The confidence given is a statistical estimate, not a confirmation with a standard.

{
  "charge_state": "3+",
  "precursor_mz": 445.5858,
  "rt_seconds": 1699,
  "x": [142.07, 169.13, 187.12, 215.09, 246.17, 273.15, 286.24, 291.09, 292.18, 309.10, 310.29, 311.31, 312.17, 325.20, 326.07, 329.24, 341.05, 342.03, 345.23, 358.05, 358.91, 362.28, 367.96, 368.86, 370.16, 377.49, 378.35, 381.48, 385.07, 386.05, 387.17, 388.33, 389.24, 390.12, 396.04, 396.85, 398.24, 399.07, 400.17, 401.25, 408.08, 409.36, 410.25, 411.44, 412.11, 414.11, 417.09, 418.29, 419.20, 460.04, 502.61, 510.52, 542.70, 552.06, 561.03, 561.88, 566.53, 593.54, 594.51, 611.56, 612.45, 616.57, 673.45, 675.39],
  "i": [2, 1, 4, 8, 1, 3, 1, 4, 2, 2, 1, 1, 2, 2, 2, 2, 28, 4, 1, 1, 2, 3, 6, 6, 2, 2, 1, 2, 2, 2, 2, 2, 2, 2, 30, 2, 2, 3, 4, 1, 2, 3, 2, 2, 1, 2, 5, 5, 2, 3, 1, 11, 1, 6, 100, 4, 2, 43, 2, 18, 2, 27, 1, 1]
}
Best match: LTTTRPVEVYR
Confidence in the match: 95%
Modified residues: none | Monoisotopic mass: 1333.7354 Da | Mass error: +0.1 ppm | Explained intensity: 36% | Bonds covered: 4 of 10 | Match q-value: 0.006 | Residues whose order the peaks leave open: R5-R11
Peak labels:
ion	m/z
y9^2+	561.03
y10^2+	611.56
y8^2+	510.52
b2	215.09
b4	417.09
a2	187.12

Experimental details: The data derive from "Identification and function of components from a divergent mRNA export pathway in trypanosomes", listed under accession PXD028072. The sample was obtained from Trypanosoma cruzi Dm28c. Conditions of this sample: strain: Dm28c; genotype: wild type. Proteolytic enzyme: trypsin. Measured on LTQ Orbitrap XL ETD. The fragment scans are low resolution (about ±0.5 m/z).